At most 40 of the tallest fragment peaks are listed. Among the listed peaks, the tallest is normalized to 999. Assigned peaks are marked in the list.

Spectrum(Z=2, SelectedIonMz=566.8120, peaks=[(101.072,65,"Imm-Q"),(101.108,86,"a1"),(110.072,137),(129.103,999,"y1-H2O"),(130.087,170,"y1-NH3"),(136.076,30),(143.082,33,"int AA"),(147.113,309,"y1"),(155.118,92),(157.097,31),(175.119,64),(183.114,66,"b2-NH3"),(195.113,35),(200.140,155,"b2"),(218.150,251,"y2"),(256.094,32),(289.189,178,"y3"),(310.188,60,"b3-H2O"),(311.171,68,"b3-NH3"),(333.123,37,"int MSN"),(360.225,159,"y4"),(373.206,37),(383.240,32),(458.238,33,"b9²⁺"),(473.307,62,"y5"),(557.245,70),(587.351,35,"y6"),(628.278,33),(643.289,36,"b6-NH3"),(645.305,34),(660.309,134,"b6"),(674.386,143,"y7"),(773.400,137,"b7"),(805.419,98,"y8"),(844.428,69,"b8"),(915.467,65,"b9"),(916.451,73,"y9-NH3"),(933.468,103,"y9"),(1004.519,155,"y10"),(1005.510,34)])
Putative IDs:
* KAQMSNIAAAK	confident
Molecular formula: C47H85N15O15S
Explained intensity: 85%
Cleavages seen: 10 of 10
From protein: T-complex protein 1 subunit gamma (NCU01843, F5HG81)
Residues: 20-30
Taxon: Neurospora crassa
Observed mass: 1131.609 Da

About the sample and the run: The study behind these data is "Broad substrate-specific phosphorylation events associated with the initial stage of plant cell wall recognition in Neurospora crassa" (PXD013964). The analysed material came from Neurospora crassa. Sample details: strain: FGSC 2489; genotype: wild type; medium: Vogel's salts, pre-grown on 2% sucrose; treatment: D-xylose; dose: 2 mM; time: 2 minute. The protease used was trypsin. MS instrument: Q Exactive.